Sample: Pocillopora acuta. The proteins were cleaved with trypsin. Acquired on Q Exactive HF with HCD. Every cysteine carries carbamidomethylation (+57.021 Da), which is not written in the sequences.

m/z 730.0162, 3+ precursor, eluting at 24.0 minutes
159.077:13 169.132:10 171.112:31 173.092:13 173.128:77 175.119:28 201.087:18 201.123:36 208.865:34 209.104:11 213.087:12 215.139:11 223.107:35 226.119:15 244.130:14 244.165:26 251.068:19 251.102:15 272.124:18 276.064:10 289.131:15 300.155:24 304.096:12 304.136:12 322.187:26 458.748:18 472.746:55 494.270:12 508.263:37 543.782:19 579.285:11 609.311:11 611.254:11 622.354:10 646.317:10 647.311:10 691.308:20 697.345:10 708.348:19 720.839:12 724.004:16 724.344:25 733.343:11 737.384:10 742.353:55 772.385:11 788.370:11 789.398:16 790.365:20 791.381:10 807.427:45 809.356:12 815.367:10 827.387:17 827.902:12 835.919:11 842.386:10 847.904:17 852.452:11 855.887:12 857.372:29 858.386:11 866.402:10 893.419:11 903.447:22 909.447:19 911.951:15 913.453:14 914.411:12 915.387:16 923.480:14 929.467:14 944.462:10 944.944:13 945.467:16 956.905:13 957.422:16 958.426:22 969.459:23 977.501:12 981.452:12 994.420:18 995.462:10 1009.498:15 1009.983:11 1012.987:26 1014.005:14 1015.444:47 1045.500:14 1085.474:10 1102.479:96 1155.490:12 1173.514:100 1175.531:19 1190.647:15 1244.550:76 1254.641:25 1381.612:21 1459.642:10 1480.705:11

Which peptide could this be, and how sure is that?
YSDKTIVHAASGTDYQEFR
Posterior probability: 99%

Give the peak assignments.
  159.077 internal AS
  175.119 y1
  209.104 internal HA
  215.139 internal TI
  223.107 a2
  226.119 y3++
  244.130 internal DK
  251.102 b2
  289.131 b5-H2O++
  322.187 y2
  472.746 b8++
  508.263 b9++
  543.782 b10++
  579.285 y4
  691.308 y12++
  708.348 b6
  724.004 precursor-H2O+++
  724.344 precursor-NH3+++
  742.353 y5
  788.370 y14-H2O++
  807.427 b7
  847.904 y15++
  857.372 y6
  903.447 y16-NH3++
  911.951 y16++
  958.426 y7
  969.459 y17++
  1012.987 y18++
  1015.444 y8
  1102.479 y9
  1155.490 y10-H2O
  1173.514 y10
  1244.550 y11
  1381.612 y12

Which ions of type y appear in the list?
y1, y2, y3, y4, y5, y6, y7, y8, y9, y10, y11, y12, y15, y16, y17 and y18.

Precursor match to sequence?
Since the calculated m/z is 730.0150, the error works out to +1.6 ppm.

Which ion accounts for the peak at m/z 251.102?
The peak at m/z 251.102 is assigned to b2, which represents the first 2 residues (YS), charge 1+.